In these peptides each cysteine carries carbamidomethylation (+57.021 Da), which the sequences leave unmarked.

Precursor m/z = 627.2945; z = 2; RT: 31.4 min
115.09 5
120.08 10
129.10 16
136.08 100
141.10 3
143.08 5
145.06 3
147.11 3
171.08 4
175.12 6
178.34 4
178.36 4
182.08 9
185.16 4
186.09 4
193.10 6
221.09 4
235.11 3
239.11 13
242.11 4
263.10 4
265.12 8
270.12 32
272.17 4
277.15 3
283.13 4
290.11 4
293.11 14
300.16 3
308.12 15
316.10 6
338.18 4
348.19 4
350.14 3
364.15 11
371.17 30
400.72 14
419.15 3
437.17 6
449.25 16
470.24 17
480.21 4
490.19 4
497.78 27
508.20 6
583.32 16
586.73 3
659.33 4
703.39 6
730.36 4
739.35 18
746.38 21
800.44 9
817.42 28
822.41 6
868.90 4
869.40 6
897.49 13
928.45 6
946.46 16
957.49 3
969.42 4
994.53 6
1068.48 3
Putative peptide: SGYEAYLVTHN [0.99]
PTMs: none; Elemental formula: C56H80N14O19; Share of listed intensity explained: 60%; Bonds covered: 8 of 10; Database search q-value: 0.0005; Precursor neutral mass: 1252.574 Da; Specificity: one end was not made by the enzyme
Peak identities: 136.08 [imm. Y]; 145.06 [b2+]; 193.10 [internal GY-CO]; 221.09 [internal GY]; 235.11 [internal AY]; 239.11 [internal TH]; 265.12 [internal YE-CO]; 270.12 [y2+]; 277.15 [internal YL]; 290.11 [b3-H2O+]; 293.11 [internal YE]; 308.12 [b3+]; 338.18 [internal VTH]; 348.19 [internal AYL]; 350.14 [internal GYE]; 364.15 [internal YEA]; 371.17 [y3+]; 419.15 [b4-H2O+]; 437.17 [b4+]; 470.24 [y4+]; 490.19 [b5-H2O+]; 508.20 [b5+]; 583.32 [y5+]; 746.38 [y6+]; 817.42 [y7+]; 928.45 [y8-H2O+]; 946.46 [y8+]

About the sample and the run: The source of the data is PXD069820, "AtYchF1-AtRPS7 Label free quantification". The sample under study is from Arabidopsis thaliana. Sample details: material: whole seedlings; time: 11 days old. Protein digestion was performed with trypsin. Spectra were recorded on Orbitrap Fusion Lumos using HCD fragmentation.